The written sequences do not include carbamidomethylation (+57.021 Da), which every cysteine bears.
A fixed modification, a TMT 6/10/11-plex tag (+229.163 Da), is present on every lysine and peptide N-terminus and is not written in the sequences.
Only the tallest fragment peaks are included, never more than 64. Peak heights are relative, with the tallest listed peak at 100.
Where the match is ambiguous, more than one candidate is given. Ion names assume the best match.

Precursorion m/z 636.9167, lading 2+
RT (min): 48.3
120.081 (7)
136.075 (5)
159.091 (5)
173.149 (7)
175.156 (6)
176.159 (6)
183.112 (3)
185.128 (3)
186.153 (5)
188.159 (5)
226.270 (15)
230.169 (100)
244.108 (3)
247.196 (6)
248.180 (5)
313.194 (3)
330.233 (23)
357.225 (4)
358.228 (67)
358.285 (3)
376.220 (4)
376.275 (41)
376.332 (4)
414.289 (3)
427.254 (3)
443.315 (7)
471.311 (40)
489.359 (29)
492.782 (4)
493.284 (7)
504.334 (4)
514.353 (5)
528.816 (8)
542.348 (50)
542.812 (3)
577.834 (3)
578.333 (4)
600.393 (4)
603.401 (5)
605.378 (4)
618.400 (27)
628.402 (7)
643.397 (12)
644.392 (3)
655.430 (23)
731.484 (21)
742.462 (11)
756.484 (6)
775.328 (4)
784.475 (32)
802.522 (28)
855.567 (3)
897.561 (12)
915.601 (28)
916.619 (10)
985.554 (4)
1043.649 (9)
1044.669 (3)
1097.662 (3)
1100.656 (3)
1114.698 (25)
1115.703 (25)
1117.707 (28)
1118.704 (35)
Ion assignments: y1 at 376.275; y2 at 489.359; y3 at 618.400; y4 at 731.484; y5 at 802.522; y6 at 915.601; b1 at 358.228; b2 at 471.311; b3 at 542.348; b4 at 655.430; b5 at 784.475; b6 at 897.561; y3-H2O at 600.393; a1 at 330.233; a2 at 443.315; a3 at 514.353; a5 at 756.484; prec-NH3++ at 628.402; internal LA at 185.128; internal LAIE at 427.254; tag ion at 230.169
Likeliest peptide: QLAIELK 99%
Theoretical neutral mass: 1271.8219 Da | Error: -2.4 ppm | Explained intensity: 63% | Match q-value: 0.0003 | Species: Homo sapiens | Precursor neutral mass: 1271.819 Da | Order not fixed by the main ion series: none

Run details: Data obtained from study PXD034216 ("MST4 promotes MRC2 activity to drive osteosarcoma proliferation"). Species sampled: Homo sapiens. Sample conditions: strain: SaOS-2; material: osteosarcoma cells; tmt mix: MST4 overexpression and empty vector control, three replicates each. Protein digestion was performed with trypsin. Instrument: Orbitrap Fusion; fragmentation: HCD.